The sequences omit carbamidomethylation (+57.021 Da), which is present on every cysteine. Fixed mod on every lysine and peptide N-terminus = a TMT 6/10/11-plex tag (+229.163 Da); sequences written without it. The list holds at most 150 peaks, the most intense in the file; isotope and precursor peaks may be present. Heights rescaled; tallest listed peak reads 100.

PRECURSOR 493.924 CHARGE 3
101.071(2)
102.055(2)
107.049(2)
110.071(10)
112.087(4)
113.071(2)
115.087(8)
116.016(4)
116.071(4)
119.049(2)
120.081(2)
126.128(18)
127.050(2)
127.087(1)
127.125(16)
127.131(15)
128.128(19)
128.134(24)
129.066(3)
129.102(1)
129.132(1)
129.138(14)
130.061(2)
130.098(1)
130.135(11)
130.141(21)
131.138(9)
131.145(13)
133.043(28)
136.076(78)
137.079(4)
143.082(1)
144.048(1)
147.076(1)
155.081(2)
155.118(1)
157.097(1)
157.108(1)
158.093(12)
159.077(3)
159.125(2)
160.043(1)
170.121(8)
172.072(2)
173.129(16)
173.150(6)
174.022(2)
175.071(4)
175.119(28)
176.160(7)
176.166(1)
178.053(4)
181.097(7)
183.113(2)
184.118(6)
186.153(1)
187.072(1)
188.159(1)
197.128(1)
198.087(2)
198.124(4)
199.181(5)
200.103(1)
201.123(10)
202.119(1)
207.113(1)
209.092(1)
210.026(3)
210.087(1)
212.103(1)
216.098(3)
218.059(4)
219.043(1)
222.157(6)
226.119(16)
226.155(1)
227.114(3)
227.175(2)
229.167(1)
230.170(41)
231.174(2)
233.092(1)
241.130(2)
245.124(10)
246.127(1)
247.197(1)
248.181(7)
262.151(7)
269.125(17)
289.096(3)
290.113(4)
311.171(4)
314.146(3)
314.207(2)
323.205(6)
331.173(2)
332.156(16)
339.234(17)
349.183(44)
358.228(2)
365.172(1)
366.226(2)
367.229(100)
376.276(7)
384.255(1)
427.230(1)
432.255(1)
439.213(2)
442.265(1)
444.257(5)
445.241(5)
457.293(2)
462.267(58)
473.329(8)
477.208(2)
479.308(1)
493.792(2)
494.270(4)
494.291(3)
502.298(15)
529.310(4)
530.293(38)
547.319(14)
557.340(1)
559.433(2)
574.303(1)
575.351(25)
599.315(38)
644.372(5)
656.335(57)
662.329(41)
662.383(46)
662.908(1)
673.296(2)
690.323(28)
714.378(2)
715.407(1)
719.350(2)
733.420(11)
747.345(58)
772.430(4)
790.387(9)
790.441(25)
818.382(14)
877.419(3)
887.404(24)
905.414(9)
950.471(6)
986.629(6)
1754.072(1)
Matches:
1. HYCGASLISSR (99%)
PTMs: only the fixed ones; Molecular formula: C60[13C]4H103N18[15N]O19S; Theoretical neutral mass: 1478.7503 Da; Explained intensity: 76%; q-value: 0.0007; Observed mass: 1478.750 Da; Order not shown by the fragments: none
Assigned peaks:
  175.119 y1
  262.151 y2
  349.183 y3
  462.267 y4
  575.351 y5
  662.383 y6
  733.420 y7
  790.441 y8
  950.471 y9
  367.229 b1
  184.118 b1^2
  530.293 b2
  690.323 b3
  747.345 b4
  818.382 b5
  905.414 b6
  157.108 y1-18
  158.093 y1-17
  245.124 y2-17
  331.173 y3-18
  332.156 y3-17
  444.257 y4-18
  445.241 y4-17
  557.340 y5-18
  644.372 y6-18
  715.407 y7-18
  772.430 y8-18
  365.172 b4-18^2
  887.404 b6-18
  339.234 a1
  502.298 a2
  662.329 a3
  719.350 a4
  790.387 a5
  877.419 a6
  101.071 int GA-28
  129.066 int GA
  147.076 int SS-28
  159.077 int AS
  173.129 int SL-28
  175.071 int SS
  183.113 int SL-18
  198.087 int GAS-18
  199.181 int LI-28
  201.123 int SL
  216.098 int GAS
  218.059 int CG
  227.175 int LI
  289.096 int CGA
  314.207 int SLI
  110.071 imm. H
  112.087 imm. R-17
  133.043 imm. C(cam)
  136.076 imm. Y
  230.170 cleaved tag
  126.128 tag reporter
  127.125 tag reporter
  127.131 tag reporter
  128.128 tag reporter
  128.134 tag reporter
  129.132 tag reporter
  129.138 tag reporter
  130.135 tag reporter
  130.141 tag reporter
  131.138 tag reporter
  131.145 tag reporter
  137.079 imm. Y iso1
  231.174 cleaved tag iso1
  246.127 y2-17 iso1

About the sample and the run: Sample species: Homo sapiens. Recorded for this sample: material: esophageal biopsy; multiplexed: Barrett's esophagus, paired adjacent normal and non-Barrett's control biopsies. Protein digestion was performed with trypsin. These spectra were measured on Q Exactive HF-X. Fragments with a clear isotope pattern were recalculated as singly charged ions.